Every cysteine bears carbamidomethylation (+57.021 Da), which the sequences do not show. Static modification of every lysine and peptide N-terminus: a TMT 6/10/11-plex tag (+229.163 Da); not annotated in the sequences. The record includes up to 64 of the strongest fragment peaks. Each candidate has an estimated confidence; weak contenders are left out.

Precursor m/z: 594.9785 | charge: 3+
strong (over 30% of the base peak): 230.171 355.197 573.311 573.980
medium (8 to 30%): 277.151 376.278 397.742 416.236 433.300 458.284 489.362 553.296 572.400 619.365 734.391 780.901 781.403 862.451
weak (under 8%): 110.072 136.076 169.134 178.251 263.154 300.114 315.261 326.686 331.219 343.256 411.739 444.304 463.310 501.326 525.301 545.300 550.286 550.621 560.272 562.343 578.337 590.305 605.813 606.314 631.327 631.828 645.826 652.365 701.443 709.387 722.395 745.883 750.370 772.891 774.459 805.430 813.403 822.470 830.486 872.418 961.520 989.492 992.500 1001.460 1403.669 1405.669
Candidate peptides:
* LDDCREEM[Oxidation]LK (prob. 99%)
Modified residues: oxidation on M8
Chemical formula: C68[13C]8H129N17[15N]2O25S2
Theoretical neutral mass: 1781.9058 Da
Precursor error: +4.4 ppm
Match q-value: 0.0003
Protein: Radical SAM domain protein (Dhaf_4175, B8FTU1)
Precursor neutral mass: 1781.914 Da
Stretches of unproven order: C4-M8
Identified fragments: whole tag = 230.171, a1 = 315.261, b1 = 343.256, y1 = 376.278, b2 = 458.284, y2 = 489.362, y3-CH4SO = 572.400, b3 = 573.311, y7^2 = 605.813, y7^2 13C = 606.314, y4-CH4SO = 701.443, y5-CH4SO = 830.486, b5-NH3 = 872.418, b6-NH3 = 1001.460

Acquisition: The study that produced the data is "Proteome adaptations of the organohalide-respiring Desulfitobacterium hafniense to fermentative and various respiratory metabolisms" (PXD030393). Sample species: Desulfitobacterium hafniense DCB-2. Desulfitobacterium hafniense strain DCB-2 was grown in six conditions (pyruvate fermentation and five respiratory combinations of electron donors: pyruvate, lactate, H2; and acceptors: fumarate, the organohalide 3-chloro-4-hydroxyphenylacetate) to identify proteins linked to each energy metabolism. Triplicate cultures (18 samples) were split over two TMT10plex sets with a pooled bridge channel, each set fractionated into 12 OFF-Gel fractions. Experimental condition: strain: DCB-2; material: cells; extract: OFF-Gel peptide fraction; fraction: 01. The peptides result from digestion with trypsin. Mass spectrometer Orbitrap Fusion Lumos, fragmentation HCD.